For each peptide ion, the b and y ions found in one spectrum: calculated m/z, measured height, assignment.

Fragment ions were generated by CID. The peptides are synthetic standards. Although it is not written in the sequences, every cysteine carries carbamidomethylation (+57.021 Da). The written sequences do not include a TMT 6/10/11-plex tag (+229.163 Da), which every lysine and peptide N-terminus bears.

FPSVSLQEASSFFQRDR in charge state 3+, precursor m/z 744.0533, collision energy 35
290.146 [0.010] "y2"
377.239 [0.190] "b1"
434.725 [0.010] "y6(2+)"
474.291 [0.010] "b2"
478.241 [0.010] "y7(2+)"
521.757 [0.020] "y8(2+)"
557.275 [0.270] "y9(2+)"
561.323 [0.040] "b3"
621.797 [0.010] "y10(2+)"
660.392 [0.110] "b4"
685.826 [0.020] "y11(2+)"
721.374 [0.020] "y5"
747.424 [0.050] "b5"
785.884 [0.030] "y13(2+)"
835.418 [0.020] "y14(2+)"
860.508 [0.080] "b6"
868.442 [0.010] "y6"
878.934 [0.030] "y15(2+)"
927.461 [1.000] "y16(2+)"
971.007 [0.030] "b15(2+)"
988.567 [0.040] "b7"
1028.521 [0.940] "b16(2+)"
1042.506 [0.010] "y8"
1113.544 [0.010] "y9"
1117.609 [0.070] "b8"
1188.646 [0.010] "b9"

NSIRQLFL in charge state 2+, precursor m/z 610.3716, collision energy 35
279.170 [0.130] "y2"
344.213 [0.120] "b1"
350.719 [0.250] "b4(2+)"
392.254 [0.030] "y3"
414.748 [0.260] "b5(2+)"
431.245 [0.150] "b2"
471.290 [0.400] "b6(2+)"
520.313 [0.020] "y4"
544.329 [1.000] "b3"
676.414 [0.070] "y5"
700.430 [0.140] "b4"
789.498 [0.090] "y6"
828.489 [0.020] "b5"
876.530 [0.170] "y7"
941.573 [0.100] "b6"
1088.641 [0.020] "b7"

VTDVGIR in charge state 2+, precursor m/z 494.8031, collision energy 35
175.119 [0.090] "y1"
329.239 [0.050] "b1"
345.224 [0.010] "y3"
430.286 [0.030] "b2"
444.293 [0.980] "y4"
545.313 [1.000] "b3"
559.320 [0.020] "y5"
644.382 [0.040] "b4"
660.367 [0.070] "y6"
701.403 [0.170] "b5"
814.487 [0.130] "b6"